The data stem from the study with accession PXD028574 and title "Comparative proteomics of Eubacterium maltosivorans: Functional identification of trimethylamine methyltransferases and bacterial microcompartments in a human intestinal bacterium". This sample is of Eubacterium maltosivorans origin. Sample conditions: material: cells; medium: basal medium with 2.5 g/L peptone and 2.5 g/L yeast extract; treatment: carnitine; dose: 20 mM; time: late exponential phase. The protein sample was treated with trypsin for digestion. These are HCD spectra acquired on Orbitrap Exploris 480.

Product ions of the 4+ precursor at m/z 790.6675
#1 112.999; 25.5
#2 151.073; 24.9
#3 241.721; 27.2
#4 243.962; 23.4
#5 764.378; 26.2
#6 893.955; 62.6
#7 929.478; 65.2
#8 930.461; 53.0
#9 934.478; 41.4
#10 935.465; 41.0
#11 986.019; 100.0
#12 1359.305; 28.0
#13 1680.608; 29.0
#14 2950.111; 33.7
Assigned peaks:
b17 2+	893.955
b18 2+	929.478
y8	934.478
b19 2+	986.019
Candidate peptides: {"SLVIHPATTTHQQLSGDALLAAGITEDMIR": "low, 60%", "something else": "low, 40%"}